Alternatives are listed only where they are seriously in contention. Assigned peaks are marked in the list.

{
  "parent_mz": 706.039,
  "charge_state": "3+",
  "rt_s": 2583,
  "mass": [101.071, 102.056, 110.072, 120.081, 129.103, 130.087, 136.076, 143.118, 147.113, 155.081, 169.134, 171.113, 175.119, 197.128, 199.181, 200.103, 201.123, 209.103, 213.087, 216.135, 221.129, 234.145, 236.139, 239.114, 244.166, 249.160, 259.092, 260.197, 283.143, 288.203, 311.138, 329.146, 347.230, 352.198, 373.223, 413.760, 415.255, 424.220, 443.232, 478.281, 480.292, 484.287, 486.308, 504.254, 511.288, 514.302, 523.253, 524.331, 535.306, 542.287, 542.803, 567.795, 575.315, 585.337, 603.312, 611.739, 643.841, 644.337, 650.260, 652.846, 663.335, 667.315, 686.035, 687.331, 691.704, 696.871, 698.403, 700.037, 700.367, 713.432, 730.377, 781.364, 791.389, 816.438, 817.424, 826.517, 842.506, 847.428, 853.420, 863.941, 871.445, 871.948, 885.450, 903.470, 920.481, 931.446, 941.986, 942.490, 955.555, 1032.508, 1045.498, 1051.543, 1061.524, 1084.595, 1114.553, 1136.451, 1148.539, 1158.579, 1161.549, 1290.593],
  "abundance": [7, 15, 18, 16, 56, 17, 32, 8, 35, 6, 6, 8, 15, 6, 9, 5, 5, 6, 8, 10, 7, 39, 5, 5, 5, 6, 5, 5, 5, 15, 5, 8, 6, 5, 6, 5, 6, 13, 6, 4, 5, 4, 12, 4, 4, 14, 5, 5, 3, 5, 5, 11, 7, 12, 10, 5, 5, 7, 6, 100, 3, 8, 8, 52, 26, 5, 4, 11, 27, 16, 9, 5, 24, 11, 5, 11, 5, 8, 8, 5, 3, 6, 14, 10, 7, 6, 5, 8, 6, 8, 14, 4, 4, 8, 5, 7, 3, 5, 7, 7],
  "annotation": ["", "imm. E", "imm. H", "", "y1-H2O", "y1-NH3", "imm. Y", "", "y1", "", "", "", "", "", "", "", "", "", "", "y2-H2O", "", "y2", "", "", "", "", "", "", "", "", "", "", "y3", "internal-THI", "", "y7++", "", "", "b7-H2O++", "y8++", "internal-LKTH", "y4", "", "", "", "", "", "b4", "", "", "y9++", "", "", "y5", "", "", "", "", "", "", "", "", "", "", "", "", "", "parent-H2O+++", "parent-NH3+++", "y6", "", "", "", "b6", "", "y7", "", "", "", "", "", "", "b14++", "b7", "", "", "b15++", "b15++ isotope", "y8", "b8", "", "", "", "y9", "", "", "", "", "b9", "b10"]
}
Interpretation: (+43.01)-RPKVEYSEEELKTHISK, confident, 98%
Intensity explained: 40%
Bonds covered: 12 of 16
Source protein: X-ray repair cross-complementing protein 6 (XRCC6, P12956)
Protein's organism: Homo sapiens
Observed mass: 2115.095 Da

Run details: Species: Homo sapiens. Conditions of this sample: material: bladder tissue; method: LC-MS/MS, Q Exactive HF. Digestion was done with trypsin. Fragmentation used: HCD.